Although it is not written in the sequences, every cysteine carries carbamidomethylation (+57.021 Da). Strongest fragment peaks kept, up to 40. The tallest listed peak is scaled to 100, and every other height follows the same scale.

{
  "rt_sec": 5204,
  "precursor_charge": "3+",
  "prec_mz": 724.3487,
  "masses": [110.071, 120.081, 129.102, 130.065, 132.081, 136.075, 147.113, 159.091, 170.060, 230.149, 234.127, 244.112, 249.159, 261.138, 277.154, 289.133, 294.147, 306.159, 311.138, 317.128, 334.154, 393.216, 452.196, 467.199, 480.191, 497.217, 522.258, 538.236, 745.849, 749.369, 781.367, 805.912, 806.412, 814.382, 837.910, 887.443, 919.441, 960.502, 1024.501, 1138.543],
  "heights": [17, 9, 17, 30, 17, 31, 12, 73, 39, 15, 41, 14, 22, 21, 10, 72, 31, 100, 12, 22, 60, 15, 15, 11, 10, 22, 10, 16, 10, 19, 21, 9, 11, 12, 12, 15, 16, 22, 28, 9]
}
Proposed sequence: WFYIAGASHNPEYLEVM[+15.9949]K
Est. probability: 99%
Elemental formula: C102H143N23O28S
Monoisotopic mass: 2170.0194 Da
Precursor mass error: +2.3 ppm
Matched intensity: 66%
Bonds covered: 10 of 17
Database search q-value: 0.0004
Protein: Lipocalin/cytosolic fatty-acid binding domain-containing protein (LOC100050100, A0A9L0RPN5)
Position in protein: 43-60
Taxon: Equus caballus
Explained peaks: y1 (147.113); y2 (294.147); y3 (393.216); y4 (522.258); y8 (1024.501); y9 (1138.543); y13²⁺ (745.849); y14²⁺ (781.367); y15²⁺ (837.910); y16²⁺ (919.441); b2 (334.154); b3 (497.217); y1-H2O (129.102); y2-CH4SO (230.149); y8-CH4SO (960.502); y14-CH4SO²⁺ (749.369); y15-CH4SO²⁺ (805.912); y16-CH4SO²⁺ (887.443); a2 (306.159); internal YI-CO (249.159); internal YI (277.154); internal FY (311.138); imm H (110.071); imm F (120.081); imm Y (136.075); imm W (159.091); y15-CH4SO²⁺ iso1 (806.412)

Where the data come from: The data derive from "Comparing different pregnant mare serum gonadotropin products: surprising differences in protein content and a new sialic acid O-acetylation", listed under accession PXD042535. The sample is from Equus caballus. Sample details: material: pregnant mare serum gonadotropin product; product: company D. Digestion: trypsin. MS instrument: Q Exactive.